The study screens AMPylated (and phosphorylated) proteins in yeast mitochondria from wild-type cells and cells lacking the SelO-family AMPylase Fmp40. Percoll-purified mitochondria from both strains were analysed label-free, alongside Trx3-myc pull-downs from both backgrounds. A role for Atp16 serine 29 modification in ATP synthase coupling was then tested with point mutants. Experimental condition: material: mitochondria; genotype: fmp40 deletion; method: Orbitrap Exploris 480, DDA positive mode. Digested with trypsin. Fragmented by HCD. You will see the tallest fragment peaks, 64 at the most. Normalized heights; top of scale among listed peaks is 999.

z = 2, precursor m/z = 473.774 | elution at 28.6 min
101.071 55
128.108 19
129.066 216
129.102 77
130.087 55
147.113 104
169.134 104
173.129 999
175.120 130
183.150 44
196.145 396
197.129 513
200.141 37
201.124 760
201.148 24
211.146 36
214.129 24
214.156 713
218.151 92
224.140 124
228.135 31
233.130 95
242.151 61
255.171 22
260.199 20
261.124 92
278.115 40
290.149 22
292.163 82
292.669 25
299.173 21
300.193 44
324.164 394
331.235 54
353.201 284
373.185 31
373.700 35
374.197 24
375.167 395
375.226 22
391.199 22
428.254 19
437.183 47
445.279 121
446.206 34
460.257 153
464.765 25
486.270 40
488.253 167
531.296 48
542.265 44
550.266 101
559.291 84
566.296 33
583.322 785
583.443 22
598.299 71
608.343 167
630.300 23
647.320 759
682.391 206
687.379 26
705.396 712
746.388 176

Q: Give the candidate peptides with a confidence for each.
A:
* QIPYNIAK (confident, 99%)

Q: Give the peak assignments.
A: 101.071 = a(1); 129.102 = y(1)-H2O; 130.087 = y(1)-NH3; 147.113 = y(1); 200.141 = y(2)-H2O; 201.124 = y(2)-NH3; 214.156 = a(2); 218.151 = y(2); 224.140 = b(2)-H2O; 242.151 = b(2); 299.173 = internal-NIA; 331.235 = y(3); 353.201 = y(6)++; 375.167 = internal-PYN; 391.199 = internal-YNI; 428.254 = y(4)-NH3; 445.279 = y(4); 464.765 = parent-H2O++; 488.253 = internal-IPYN; 559.291 = internal-PYNIA; 598.299 = b(5)-H2O; 608.343 = y(5); 705.396 = y(6)

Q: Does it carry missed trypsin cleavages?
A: The peptide contains none.

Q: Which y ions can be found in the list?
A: y1, y2, y3, y4, y5 and y6.